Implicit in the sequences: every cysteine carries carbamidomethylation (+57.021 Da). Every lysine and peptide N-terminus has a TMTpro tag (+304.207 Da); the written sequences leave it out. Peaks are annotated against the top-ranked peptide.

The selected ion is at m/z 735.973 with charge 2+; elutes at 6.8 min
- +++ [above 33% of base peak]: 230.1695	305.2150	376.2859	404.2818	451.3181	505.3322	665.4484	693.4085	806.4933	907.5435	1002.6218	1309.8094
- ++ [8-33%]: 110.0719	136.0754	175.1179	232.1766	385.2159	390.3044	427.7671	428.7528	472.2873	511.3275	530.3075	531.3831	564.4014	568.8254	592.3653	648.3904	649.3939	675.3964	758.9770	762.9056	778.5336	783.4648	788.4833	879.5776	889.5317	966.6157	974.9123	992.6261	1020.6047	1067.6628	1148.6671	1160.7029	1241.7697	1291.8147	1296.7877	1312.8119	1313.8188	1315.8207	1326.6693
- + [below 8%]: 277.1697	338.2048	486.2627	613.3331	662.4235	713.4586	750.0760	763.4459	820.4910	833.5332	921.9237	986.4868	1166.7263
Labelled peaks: 451.3181 = y1 +K, 564.4014 = y2 +I, 665.4484 = y3 +T, 778.5336 = y4 +L, 879.5776 = y5 +T, 966.6157 = y6 +S, 1067.6628 = y7 +T, 404.2818 = b1 +V, 505.3322 = b2 +T, 592.3653 = b3 +S, 693.4085 = b4 +T, 806.4933 = b5 +L, 907.5435 = b6 +T, 675.3964 = b4-H2O, 788.4833 = b5-H2O, 889.5317 = b6-H2O, 1002.6218 = b7-H2O, 376.2859 = a1, 305.2150 = whole tag
Ranking:
  VTSTLTIK (confident, 99%)
Molecular formula: C54[13C]14H121N11[15N]4O19 | Monoisotopic mass: 1469.9314 Da | Precursor neutral mass: 1469.931 Da | Residues whose order the peaks leave open: none

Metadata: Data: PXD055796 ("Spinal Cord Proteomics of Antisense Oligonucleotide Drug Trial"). Taxonomy: Homo sapiens. Recorded for this sample: run type: fraction series; material: spinal cord tissue; extract: high-pH reversed-phase peptide fraction; fraction: 25. The peptides result from digestion with trypsin. Fragmentation: HCD; instrument: Orbitrap Astral.